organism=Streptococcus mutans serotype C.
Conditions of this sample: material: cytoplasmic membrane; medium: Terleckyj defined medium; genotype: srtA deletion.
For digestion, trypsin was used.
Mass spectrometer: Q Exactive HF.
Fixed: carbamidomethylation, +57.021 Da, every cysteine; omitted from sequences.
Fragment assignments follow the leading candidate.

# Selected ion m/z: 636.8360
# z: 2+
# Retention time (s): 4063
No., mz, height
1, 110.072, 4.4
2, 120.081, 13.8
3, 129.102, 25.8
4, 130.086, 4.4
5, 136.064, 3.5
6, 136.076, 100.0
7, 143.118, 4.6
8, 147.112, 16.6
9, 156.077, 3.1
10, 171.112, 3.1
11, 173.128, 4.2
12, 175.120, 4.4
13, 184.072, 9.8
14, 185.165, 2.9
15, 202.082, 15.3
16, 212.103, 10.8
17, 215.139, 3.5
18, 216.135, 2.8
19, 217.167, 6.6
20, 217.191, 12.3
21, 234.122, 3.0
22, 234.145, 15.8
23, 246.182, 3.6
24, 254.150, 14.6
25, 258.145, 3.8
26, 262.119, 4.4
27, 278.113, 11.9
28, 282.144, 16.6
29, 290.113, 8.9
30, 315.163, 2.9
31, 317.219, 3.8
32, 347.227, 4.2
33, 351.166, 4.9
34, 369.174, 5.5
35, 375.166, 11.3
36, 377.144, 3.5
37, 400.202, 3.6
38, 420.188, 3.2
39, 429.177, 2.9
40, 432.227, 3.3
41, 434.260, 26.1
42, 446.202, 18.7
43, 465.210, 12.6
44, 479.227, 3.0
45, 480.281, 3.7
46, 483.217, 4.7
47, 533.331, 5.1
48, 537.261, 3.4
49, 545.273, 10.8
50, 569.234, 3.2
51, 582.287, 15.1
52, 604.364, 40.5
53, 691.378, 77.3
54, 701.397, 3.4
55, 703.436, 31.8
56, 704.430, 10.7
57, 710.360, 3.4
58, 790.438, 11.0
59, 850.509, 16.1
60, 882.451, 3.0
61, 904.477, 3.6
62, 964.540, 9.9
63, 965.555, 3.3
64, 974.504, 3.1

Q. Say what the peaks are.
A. 147.112 is y1 +K, 246.182 is y2 +V, 317.219 is y3 +A, 480.281 is y4 +Y, 691.378 is y6 +PN, 790.438 is y7 +V, 904.477 is y8 +N, 282.144 is b3 +[Gln->pyro-Glu]-QGL, 369.174 is b4 +S, 483.217 is b5 +N, 582.287 is b6 +V, 129.102 is y1-H2O, 130.086 is y1-NH3, 974.504 is y9-NH3, 351.166 is b4-H2O, 465.210 is b5-H2O, 254.150 is a3, 143.118 is GL-CO internal, 171.112 is GL internal, 184.072 is SN-H2O internal, 202.082 is SN internal, 212.103 is PN internal, 258.145 is GLS internal, 278.113 is NY internal, 315.163 is LSN internal, 375.166 is PNY internal, 446.202 is PNYA internal, 545.273 is PNYAV internal, 136.076 is imm Y

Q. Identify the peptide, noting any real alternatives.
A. [Gln->pyro-Glu]-QGLSNVPNYAVK
Probability correct: 0.95
Also possible: none
Likely co-fragmented peptide: GSYNFVAVSLSK [z=2] - 234.145 is y2, 347.227 is y3, 434.260 is y4, 533.331 is y5, 569.234 is b5, 604.364 is y6, 703.436 is y7, 964.540 is y9